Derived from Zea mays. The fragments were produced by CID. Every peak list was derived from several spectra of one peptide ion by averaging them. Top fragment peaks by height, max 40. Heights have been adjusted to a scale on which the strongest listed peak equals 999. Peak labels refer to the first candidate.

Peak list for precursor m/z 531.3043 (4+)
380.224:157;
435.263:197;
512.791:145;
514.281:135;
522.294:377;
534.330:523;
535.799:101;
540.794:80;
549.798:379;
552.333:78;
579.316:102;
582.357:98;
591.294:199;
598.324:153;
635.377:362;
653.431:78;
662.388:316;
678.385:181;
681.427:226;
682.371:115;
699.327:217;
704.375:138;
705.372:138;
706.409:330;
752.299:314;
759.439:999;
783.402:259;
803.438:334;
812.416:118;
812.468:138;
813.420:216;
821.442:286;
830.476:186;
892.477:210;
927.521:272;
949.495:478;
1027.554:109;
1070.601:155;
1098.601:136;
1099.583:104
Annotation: 759.439 = y6, 534.330 = y4, 549.798 = b11 2+, 662.388 = y5, 927.521 = y8, 681.427 = b6, 892.477 = b18-NH3 2+, 435.263 = y3, 830.476 = y7, 380.224 = y6 2+, 1070.601 = a11, 598.324 = b12 2+, 512.791 = y9 2+, 812.468 = b7, 1098.601 = b11, 514.281 = b10 2+, 812.416 = y16-H2O 2+, 682.371 = b14 2+, 1027.554 = b10, 582.357 = b5, 540.794 = b11-H2O 2+, 653.431 = a6
Candidates: {"KRPVTVMTGGAPPAPQVLFR": "99%"}
Bond coverage: 11 of 19
Order not fixed by the main ion series: K1-T5, T8-G10, L18-R20